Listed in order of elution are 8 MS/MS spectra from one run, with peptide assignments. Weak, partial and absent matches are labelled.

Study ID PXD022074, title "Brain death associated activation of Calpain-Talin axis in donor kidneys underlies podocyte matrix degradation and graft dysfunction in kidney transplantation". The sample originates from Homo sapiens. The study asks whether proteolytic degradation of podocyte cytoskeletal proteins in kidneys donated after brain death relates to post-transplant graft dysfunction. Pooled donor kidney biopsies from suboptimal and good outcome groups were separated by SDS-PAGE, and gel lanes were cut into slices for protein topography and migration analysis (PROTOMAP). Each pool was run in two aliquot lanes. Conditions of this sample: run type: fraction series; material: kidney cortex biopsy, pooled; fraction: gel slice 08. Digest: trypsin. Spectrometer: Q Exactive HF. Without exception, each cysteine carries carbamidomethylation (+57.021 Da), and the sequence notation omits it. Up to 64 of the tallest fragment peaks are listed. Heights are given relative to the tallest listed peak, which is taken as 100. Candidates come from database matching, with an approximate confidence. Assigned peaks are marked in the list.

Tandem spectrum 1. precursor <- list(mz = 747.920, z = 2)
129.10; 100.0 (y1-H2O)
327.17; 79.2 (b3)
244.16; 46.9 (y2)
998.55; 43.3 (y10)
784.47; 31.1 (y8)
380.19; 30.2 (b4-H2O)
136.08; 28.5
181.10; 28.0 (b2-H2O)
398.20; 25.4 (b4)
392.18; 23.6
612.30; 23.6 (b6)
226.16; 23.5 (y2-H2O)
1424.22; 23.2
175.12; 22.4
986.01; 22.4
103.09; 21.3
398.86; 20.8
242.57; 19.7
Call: [Acetyl]-VGQAVDVVGQAGKPK - possible, 40%; or none of these - possible, 60%

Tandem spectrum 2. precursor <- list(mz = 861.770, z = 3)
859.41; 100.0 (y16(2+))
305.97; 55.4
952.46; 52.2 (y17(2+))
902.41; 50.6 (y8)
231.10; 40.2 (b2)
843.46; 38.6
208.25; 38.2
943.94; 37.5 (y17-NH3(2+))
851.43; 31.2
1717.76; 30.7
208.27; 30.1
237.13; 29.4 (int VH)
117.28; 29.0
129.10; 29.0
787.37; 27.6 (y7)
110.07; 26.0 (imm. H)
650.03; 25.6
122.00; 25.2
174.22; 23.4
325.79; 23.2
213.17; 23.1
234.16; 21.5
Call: TEIVHVWPGTDGFLKDNNNAAQR via the M+1 peak - possible, 60%; or none of these - possible, 40%

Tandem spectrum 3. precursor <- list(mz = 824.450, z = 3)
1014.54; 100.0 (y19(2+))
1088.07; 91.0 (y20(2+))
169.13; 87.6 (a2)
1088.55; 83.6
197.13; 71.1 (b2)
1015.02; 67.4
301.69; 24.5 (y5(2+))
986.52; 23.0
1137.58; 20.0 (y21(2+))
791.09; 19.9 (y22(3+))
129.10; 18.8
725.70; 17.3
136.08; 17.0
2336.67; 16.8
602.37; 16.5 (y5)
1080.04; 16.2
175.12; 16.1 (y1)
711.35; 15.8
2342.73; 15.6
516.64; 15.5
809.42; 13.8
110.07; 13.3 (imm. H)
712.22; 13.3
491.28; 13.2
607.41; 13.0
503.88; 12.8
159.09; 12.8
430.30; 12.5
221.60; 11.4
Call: VPVFGTSTHTLDISQLGDLGTRR via the M+1 peak - possible, 55%; or VPVFGTSTHTLDISQ[Deamidated]LGDLGTRR - unlikely, 5%; or none of these - possible, 40%

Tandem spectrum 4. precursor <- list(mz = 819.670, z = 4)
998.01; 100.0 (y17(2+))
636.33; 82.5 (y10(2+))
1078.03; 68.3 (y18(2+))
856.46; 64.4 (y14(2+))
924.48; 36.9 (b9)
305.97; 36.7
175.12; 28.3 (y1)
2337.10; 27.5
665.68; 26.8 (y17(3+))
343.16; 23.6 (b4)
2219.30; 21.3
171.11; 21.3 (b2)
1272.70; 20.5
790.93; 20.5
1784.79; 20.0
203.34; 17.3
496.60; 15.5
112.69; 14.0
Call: LGGDPEKINPVCPADLVIDHSIQVDFNRR via the M+1 peak - probable, 85%; or none of these - unlikely, 15%

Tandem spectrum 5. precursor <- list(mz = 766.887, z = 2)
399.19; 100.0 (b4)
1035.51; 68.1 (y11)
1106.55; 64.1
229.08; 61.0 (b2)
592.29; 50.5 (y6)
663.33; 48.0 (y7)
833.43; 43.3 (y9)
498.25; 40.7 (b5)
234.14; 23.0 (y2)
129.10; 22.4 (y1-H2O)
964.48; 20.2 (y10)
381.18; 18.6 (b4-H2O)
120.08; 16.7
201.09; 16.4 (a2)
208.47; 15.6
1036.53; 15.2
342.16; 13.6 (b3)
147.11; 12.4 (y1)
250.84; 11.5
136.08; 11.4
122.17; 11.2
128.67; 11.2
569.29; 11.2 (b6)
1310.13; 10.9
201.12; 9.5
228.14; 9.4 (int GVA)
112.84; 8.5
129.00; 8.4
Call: [Acetyl]-ADIGVAMGIAGSDVSK - probable, 85%; or none of these - unlikely, 15%

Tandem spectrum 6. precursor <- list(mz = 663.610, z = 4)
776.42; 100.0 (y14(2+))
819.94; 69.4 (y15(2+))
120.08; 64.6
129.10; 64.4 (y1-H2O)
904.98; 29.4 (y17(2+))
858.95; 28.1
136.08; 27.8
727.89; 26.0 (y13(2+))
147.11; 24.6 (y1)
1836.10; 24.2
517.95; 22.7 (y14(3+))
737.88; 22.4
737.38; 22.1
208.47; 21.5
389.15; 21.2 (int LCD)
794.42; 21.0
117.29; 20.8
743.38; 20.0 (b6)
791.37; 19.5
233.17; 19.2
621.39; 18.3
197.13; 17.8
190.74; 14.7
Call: QLLCDLVGISPSSEHDVLKEAVLK via the M+1 peak - probable, 90%

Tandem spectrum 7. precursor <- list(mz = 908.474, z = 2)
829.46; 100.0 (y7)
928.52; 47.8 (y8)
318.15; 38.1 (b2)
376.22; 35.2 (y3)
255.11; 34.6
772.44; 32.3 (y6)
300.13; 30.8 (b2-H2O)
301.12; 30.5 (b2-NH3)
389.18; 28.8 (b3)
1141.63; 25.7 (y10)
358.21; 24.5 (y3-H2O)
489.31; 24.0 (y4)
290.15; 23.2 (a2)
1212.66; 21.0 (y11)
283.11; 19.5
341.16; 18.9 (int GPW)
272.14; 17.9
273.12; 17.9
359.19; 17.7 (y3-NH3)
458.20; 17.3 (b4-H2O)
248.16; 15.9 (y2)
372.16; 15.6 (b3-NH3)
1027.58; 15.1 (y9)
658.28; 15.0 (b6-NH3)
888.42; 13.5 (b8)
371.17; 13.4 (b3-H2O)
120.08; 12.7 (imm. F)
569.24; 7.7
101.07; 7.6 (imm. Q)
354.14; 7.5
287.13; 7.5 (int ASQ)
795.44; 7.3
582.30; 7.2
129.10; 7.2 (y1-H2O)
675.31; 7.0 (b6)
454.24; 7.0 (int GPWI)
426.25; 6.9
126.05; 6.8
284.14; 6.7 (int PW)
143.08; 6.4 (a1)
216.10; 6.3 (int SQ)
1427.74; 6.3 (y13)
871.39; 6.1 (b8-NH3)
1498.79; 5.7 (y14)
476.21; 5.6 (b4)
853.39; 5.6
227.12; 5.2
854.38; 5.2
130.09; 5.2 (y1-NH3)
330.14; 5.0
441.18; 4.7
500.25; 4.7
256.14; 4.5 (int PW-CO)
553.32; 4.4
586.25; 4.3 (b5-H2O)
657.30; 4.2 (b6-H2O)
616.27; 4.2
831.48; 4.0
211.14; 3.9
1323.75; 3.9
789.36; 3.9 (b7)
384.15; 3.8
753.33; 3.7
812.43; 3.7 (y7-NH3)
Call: [Acetyl]-QFASQANVVGPWIQTK - possible, 55%; or none of these - possible, 45%

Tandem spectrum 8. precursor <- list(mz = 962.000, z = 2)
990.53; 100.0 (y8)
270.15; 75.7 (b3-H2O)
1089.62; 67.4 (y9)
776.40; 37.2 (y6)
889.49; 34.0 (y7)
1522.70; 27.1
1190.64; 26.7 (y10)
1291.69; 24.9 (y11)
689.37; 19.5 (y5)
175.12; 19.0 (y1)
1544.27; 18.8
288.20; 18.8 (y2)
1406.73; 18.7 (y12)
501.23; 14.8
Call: SSLLDDTTVTLSLCQLR via the M+1 peak - confident, 99%